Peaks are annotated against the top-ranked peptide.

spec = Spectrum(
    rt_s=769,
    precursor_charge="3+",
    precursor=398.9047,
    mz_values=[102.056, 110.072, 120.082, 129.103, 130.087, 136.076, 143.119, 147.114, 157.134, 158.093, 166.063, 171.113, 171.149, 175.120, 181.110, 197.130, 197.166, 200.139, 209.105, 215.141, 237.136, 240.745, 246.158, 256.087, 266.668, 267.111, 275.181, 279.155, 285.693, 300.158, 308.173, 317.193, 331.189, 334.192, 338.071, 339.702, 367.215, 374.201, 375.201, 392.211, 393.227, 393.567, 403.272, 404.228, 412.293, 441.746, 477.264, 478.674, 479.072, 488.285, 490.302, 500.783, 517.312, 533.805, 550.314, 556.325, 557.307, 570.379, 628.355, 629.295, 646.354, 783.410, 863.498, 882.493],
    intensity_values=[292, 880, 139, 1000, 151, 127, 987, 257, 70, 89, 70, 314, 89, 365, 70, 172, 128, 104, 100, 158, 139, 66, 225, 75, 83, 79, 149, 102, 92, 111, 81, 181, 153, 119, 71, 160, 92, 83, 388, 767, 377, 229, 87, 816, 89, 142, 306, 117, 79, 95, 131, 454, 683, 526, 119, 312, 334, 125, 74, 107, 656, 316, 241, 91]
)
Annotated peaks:
- 143.119: int AV-CO
- 110.072: immonium H
- 404.228: y4
- 392.211: y7^2+
- 517.312: y5
- 646.354: y6
- 533.805: y10^2+
- 393.227: parent-NH3^3+
- 175.120: y1
- 783.410: y7
- 171.113: int AV
- 477.264: y9^2+
- 102.056: immonium E
- 246.158: y2
- 317.193: y3
- 339.702: b6^2+
- 331.189: b6-NH3^2+
- 275.181: b5^2+
- 441.746: y8^2+
- 237.136: int VH
- 882.493: y8
- 158.093: y1-NH3
- 412.293: b4
- 266.668: b5-NH3^2+
- 308.173: int AVH
- 267.111: int HE
Rank 1: KLAVHELSAAR
Estimated probability: 0.99
Modified residues: none; Elemental formula: C52H91N17O15; Matched intensity: 59%; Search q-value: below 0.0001; Protein match: Efflux RND transporter periplasmic adaptor subunit (C3Y92_13435, A0A4P6HPX9); Location: 119-129; Observed mass: 1193.692 Da; Residues whose order the peaks leave open: none

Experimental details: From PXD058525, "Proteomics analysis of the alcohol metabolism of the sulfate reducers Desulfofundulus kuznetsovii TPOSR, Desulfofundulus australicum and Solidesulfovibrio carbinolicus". Recorded for this sample: material: cells; genotype: wild type; treatment: electron donor: methanol; dose: 20 mM; medium: sulfate basal medium with cobalt and vitamin B12; time: mid-exponential phase. The proteins had been digested by trypsin. Instrument: Orbitrap Exploris 480 (fragmentation by HCD).